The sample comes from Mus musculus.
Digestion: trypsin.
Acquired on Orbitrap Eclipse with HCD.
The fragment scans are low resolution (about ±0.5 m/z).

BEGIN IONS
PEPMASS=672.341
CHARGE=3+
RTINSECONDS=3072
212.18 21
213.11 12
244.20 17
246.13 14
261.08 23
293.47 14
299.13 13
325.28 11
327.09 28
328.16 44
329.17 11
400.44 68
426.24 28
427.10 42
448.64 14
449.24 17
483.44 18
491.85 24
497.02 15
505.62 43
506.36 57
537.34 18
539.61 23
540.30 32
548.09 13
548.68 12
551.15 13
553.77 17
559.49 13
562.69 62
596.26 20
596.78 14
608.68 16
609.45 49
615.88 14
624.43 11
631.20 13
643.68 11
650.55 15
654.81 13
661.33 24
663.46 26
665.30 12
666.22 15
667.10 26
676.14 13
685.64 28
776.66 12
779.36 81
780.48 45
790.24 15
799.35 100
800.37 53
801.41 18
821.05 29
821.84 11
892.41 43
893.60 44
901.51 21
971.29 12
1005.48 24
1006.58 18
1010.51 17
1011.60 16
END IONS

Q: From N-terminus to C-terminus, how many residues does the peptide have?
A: Its length is 16 residues.

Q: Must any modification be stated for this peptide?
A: None.

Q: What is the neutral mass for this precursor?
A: Take the m/z, subtract 1.00728, multiply what remains by 3, and you get 2014.001 Da.

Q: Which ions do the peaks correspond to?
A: y2 (261.08) | y4 (537.34) | y5 (665.30) | y6 (779.36) | y7 (892.41) | y8 (1005.48) | b6 (799.35) | b6^2+ (400.44) | b7^2+ (448.64) | b8 (1010.51) | b8^2+ (505.62) | b9^2+ (562.69) | b11^2+ (676.14) | y6 isotope (780.48) | b6 isotope (800.37) | y8 isotope (1006.58)

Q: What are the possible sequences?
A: HRYEVNPNLINQFENK - 99%

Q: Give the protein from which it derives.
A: CTP synthase 2 (Ctps2, P70303), residues 480 to 495.

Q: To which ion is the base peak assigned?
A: m/z 799.35 is labelled b6, which refers to the first 6 residues (HRYEVN), charge 1+.

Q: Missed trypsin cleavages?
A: The missed-cleavage count is 1, with no cut after R2.